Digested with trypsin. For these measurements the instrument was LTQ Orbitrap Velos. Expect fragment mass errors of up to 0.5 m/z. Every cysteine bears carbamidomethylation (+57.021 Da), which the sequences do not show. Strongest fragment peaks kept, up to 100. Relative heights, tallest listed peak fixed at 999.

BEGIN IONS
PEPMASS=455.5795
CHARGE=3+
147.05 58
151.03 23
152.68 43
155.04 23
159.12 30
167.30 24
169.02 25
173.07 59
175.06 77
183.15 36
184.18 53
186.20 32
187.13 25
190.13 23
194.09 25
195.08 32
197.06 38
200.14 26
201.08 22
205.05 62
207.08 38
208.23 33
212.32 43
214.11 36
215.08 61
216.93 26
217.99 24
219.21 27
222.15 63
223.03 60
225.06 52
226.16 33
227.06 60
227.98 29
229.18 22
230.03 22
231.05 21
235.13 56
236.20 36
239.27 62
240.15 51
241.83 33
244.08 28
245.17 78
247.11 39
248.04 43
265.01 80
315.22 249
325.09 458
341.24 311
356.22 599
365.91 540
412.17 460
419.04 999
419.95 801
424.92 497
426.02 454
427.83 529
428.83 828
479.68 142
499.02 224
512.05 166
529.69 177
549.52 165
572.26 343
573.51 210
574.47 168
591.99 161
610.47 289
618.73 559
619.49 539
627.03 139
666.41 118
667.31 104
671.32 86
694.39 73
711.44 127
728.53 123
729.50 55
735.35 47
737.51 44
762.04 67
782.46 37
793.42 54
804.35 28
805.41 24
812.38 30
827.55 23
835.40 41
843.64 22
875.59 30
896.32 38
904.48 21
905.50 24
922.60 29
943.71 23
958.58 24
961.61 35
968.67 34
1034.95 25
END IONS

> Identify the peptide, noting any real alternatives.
{"KDVM[+15.9949]FGVEKPAK": 0.99}

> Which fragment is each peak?
147.05 is y1+, 244.08 is b2+, 315.22 is y3+, 512.05 is y9++, 572.26 is y5+, 618.73 is y11++, 671.32 is y6+, 694.39 is b6+, 711.44 is y7-NH3+, 728.53 is y7+, 729.50 is y7+ 13C, 793.42 is b7+, 875.59 is y8+

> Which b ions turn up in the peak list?
b2, b6 and b7.